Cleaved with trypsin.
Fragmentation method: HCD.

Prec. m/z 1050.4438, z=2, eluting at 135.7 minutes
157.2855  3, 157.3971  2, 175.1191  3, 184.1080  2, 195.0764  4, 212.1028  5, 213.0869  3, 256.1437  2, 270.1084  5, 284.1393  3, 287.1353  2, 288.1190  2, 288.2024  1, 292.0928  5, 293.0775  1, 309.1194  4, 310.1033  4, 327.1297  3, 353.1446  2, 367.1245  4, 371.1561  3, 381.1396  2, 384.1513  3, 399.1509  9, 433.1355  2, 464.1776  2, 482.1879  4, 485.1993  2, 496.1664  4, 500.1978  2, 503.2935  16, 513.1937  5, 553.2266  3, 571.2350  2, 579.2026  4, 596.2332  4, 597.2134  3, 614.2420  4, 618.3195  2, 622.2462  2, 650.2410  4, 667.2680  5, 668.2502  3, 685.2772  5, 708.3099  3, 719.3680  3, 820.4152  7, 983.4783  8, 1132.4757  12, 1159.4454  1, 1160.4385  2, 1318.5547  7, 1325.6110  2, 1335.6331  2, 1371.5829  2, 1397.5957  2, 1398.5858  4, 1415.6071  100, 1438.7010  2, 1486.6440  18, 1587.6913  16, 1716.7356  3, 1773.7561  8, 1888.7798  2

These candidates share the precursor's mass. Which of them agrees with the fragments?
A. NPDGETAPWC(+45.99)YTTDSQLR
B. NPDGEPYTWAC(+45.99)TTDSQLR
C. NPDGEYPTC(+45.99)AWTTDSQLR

NPDGETAPWC(+45.99)YTTDSQLR, candidate A. b and y ions that find a matching peak: 22 for A, 14 for B and 14 for C.

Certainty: 0.99
Fragment ions:
ion	m/z
y(1)	175.1191
a(2)	184.1080
b(2)-NH3	195.0764
b(2)	212.1028
internal PD	213.0869
internal PW-CO	256.1437
internal PDG	270.1084
internal PW	284.1393
internal GET	288.1190
y(2)	288.2024
b(3)-H2O	309.1194
b(3)-NH3	310.1033
b(3)	327.1297
b(4)-NH3	367.1245
b(4)	384.1513
internal PDGE	399.1509
internal PWC(+45.99)	433.1355
a(5)	485.1993
b(5)-NH3	496.1664
internal PDGET	500.1978
y(4)	503.2935
b(5)	513.1937
internal PDGETA	571.2350
b(6)-H2O	596.2332
b(6)-NH3	597.2134
b(6)	614.2420
y(5)	618.3195
b(7)-H2O	667.2680
b(7)-NH3	668.2502
b(7)	685.2772
y(11)²⁺	708.3099
y(6)	719.3680
y(7)	820.4152
y(8)	983.4783
y(9)	1132.4757
y(10)	1318.5547
y(11)-H2O	1397.5957
y(11)-NH3	1398.5858
y(11)	1415.6071
y(12)	1486.6440
y(13)	1587.6913
y(14)	1716.7356
y(15)	1773.7561
y(16)	1888.7798